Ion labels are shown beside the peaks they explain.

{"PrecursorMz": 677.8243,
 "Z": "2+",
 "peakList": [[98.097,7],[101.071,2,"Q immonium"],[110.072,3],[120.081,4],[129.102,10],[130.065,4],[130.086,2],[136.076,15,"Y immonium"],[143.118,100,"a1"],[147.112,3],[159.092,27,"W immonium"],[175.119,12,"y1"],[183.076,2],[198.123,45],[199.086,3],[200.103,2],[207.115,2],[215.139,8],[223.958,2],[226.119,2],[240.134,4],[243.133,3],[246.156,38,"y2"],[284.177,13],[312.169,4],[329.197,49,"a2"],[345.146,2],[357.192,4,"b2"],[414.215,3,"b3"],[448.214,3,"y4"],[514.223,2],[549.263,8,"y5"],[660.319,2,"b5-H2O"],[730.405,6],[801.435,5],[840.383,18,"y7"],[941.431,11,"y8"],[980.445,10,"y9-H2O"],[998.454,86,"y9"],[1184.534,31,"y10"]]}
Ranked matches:
1) (cam)-LWGTYQTSDAR 85%
2) something else 15%
Modified residues: carbamidomethylation on the N-terminus | Monoisotopic mass: 1353.6313 Da | Precursor mass error: +2.0 ppm | Explained intensity: 75% | Bonds covered: 8 of 10 | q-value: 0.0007 | From protein: NADP-dependent oxidoreductase domain-containing protein (BJF96_g9469, A0A2J8DSQ4) | Protein's organism: Verticillium dahliae | Order taken from the database: Y5-Q6, S8-D9

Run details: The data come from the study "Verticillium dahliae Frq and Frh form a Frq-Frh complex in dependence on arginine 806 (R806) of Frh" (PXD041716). The specimen is from Verticillium dahliae JR2. Experimental condition: strain: JR2; material: mycelium; medium: simulated xylem medium; time: 2 days; extract: GFP pull-down eluate. Proteins were proteolysed with trypsin. Source instrument: Q Exactive HF. Note that fragments of known charge are reported as if singly charged.